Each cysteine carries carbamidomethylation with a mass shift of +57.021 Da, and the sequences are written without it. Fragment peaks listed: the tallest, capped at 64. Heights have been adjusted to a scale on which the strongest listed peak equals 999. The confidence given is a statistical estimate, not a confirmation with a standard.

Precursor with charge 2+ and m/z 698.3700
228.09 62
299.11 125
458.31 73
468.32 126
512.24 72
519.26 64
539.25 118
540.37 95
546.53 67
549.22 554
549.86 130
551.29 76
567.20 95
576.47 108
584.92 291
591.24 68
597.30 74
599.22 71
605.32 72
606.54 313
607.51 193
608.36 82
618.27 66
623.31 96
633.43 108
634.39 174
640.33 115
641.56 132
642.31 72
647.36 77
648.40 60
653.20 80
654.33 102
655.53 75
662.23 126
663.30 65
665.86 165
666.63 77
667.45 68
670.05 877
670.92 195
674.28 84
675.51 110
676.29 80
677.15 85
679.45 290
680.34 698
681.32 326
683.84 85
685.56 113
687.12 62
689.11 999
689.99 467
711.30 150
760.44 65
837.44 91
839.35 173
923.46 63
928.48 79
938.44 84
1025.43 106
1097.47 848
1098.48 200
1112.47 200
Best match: LAVSWQATAYASK
Match probability: 99%
Modified residues: none; Molecular formula: C64H98N16O19; Theoretical neutral mass: 1394.7194 Da; Mass error: +4.3 ppm; Matched intensity: 23%; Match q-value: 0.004; Cleavage: one end was not made by the enzyme
Assignments:
228.09 62 unknown
299.11 125 unknown
458.31 73 unknown
468.32 126 y4
512.24 72 unknown
519.26 64 unknown
539.25 118 y5 or b5-H2O
540.37 95 unknown
546.53 67 unknown
549.22 554 unknown
549.86 130 unknown
551.29 76 unknown
567.20 95 unknown
576.47 108 unknown
584.92 291 unknown
591.24 68 unknown
597.30 74 y11-H2O²⁺
599.22 71 unknown
605.32 72 unknown
606.54 313 y11²⁺
607.51 193 unknown
608.36 82 unknown
618.27 66 unknown
623.31 96 y6-NH3
633.43 108 unknown
634.39 174 unknown
640.33 115 y6
641.56 132 unknown
642.31 72 unknown
647.36 77 unknown
648.40 60 unknown
653.20 80 unknown
654.33 102 unknown
655.53 75 unknown
662.23 126 unknown
663.30 65 unknown
665.86 165 unknown
666.63 77 unknown
667.45 68 unknown
670.05 877 unknown
670.92 195 unknown
674.28 84 unknown
675.51 110 unknown
676.29 80 unknown
677.15 85 unknown
679.45 290 unknown
680.34 698 unknown
681.32 326 unknown
683.84 85 unknown
685.56 113 unknown
687.12 62 unknown
689.11 999 precursor-H2O²⁺
689.99 467 unknown
711.30 150 y7
760.44 65 unknown
837.44 91 unknown
839.35 173 y8
923.46 63 unknown
928.48 79 b9
938.44 84 unknown
1025.43 106 y9
1097.47 848 unknown
1098.48 200 unknown
1112.47 200 y10

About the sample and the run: The sample: run type: standard; material: synthetic tryptic peptide pool. Fragmentation by CID; spectra measured on Orbitrap Fusion ETD. The fragment scans are low resolution (about ±0.5 m/z). These are synthetic peptides, not a digest.